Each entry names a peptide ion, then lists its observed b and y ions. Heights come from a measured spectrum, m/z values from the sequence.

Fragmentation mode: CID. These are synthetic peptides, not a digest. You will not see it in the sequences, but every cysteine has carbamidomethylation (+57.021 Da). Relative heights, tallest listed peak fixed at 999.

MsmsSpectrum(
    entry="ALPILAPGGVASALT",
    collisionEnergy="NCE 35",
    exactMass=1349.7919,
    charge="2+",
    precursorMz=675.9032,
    Mz=[233.150,282.181,304.187,391.219,395.265,462.256,508.349,561.324,579.386,618.346,733.461,772.420,790.482,843.457,889.551,956.541,960.588,1047.620,1069.625,1118.657,1166.678,1231.741,1279.762],
    ab=[5,12,3,9,88,22,333,12,888,22,6,999,7,421,43,98,25,14,1,62,5,8,1],
    ann=["y(2)","b(3)","y(3)","y(4)","b(4)","y(5)","b(5)","y(6)","b(6)","y(7)","b(8)","y(9)","b(9)","y(10)","b(10)","y(11)","b(11)","b(12)","y(12)","b(13)","y(13)","b(14)","y(14)"]
)

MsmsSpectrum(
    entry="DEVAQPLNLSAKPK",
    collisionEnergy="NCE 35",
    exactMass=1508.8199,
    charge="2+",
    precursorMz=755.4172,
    Mz=[244.166,245.077,344.145,372.261,379.232,415.182,443.298,484.300,530.330,543.241,548.330,583.848,633.382,633.838,640.294,643.414,682.364,697.904,757.457,867.421,870.541,967.594,980.505,1067.537,1095.652,1138.574,1166.689,1265.758,1266.669,1363.722],
    ab=[30,85,128,17,2,79,12,35,61,39,30,109,133,133,5,32,3,80,2,8,23,999,35,13,108,20,99,10,21,2],
    ann=["y(2)","b(2)","b(3)","y(3)","y(7)++","b(4)","y(4)","y(9)++","y(5)","b(5)","y(10)++","y(11)++","y(12)++","b(12)++","b(6)","y(6)","b(13)++","y(13)++","y(7)","b(8)","y(8)","y(9)","b(9)","b(10)","y(10)","b(11)","y(11)","y(12)","b(12)","b(13)"]
)

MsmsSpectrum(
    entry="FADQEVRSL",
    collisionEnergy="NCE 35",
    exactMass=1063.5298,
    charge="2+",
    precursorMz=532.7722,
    Mz=[219.113,219.134,302.177,334.140,366.206,375.235,423.709,423.719,459.238,462.198,467.225,474.303,591.241,603.346,690.309,731.405,846.410,846.432,917.469,933.442],
    ab=[403,403,3,186,22,693,251,251,43,121,227,563,194,447,226,251,999,999,94,42],
    ann=["b(2)","y(2)","y(5)++","b(3)","y(6)++","y(3)","b(7)++","y(7)++","y(8)++","b(4)","b(8)++","y(4)","b(5)","y(5)","b(6)","y(6)","b(7)","y(7)","y(8)","b(8)"]
)

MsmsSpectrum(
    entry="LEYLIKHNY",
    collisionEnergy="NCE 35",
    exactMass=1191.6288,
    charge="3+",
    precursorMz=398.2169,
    Mz=[182.081,217.095,243.134,281.143,296.124,337.685,406.197,433.183,449.263,475.758,506.285,519.281,540.280,561.278,632.365,674.362,760.460,787.446,897.519,950.509],
    ab=[72,4,204,5,37,8,15,14,41,999,137,60,940,44,5,39,1,17,1,1],
    ann=["y(1)","y(3)++","b(2)","y(4)++","y(2)","y(5)++","b(3)","y(3)","b(7)++","y(7)++","b(8)++","b(4)","y(8)++","y(4)","b(5)","y(5)","b(6)","y(6)","b(7)","y(7)"]
)

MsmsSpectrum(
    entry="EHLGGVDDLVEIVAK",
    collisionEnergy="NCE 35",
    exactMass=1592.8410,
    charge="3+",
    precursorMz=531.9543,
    Mz=[159.113,218.150,219.111,267.109,280.176,297.156,317.218,329.710,354.669,380.193,386.252,412.183,430.302,437.214,443.766,468.725,494.236,501.279,518.259,550.814,559.345,579.324,582.780,593.304,607.835,639.322,658.413,664.377,688.856,708.331,724.375,732.906,771.497,823.358,886.524,936.442,1001.551,1035.510,1164.553,1277.637],
    ab=[1,116,15,6,14,8,84,201,34,9,132,114,181,21,78,819,30,76,636,7,903,11,124,79,14,223,999,18,550,71,234,34,57,262,25,211,10,15,8,10],
    ann=["y(3)++","y(2)","b(4)++","b(2)","y(5)++","b(6)++","y(3)","y(6)++","b(7)++","b(3)","y(7)++","b(8)++","y(4)","b(4)","y(8)++","b(9)++","b(5)","y(9)++","b(10)++","y(10)++","y(5)","y(11)++","b(11)++","b(6)","y(12)++","b(12)++","y(6)","y(13)++","b(13)++","b(7)","b(14)++","y(14)++","y(7)","b(8)","y(8)","b(9)","y(9)","b(10)","b(11)","b(12)"]
)

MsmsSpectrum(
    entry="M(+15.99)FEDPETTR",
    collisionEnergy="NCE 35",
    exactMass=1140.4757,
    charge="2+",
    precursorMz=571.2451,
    Mz=[175.119,276.167,295.111,302.158,359.672,377.214,424.154,424.193,506.257,539.181,603.310,636.233,718.337,765.276,847.379,866.324,967.371,994.448],
    ab=[193,71,211,45,13,60,281,281,69,999,587,12,448,33,499,62,225,93],
    ann=["y(1)","y(2)","b(2)","y(5)++","y(6)++","y(3)","b(3)","y(7)++","y(4)","b(4)","y(5)","b(5)","y(6)","b(6)","y(7)","b(7)","b(8)","y(8)"]
)

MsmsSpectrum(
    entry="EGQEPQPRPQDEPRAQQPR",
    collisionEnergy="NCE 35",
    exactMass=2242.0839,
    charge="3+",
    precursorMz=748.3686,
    Mz=[272.172,300.167,315.130,378.217,400.230,426.744,444.173,491.265,510.249,528.289,548.778,574.278,599.326,631.792,661.334,669.284,696.313,739.385,755.427,766.337,787.911,822.890,852.480,858.408,922.438,964.988,981.522,986.467,1096.549,1147.549,1262.576,1321.661,1391.619,1715.810],
    ab=[12,1,4,11,12,999,10,453,4,12,5,5,52,8,45,11,20,32,1,5,22,13,6,2,20,14,6,17,1,6,237,1,112,1],
    ann=["y(2)","y(5)++","b(3)","y(6)++","y(3)","y(7)++","b(4)","y(8)++","b(9)++","y(4)","y(9)++","b(10)++","y(5)","b(11)++","y(11)++","b(6)","b(12)++","y(12)++","y(6)","b(7)","y(13)++","b(14)++","y(7)","b(15)++","b(8)","y(16)++","y(8)","b(17)++","y(9)","b(10)","b(11)","y(11)","b(12)","b(15)"]
)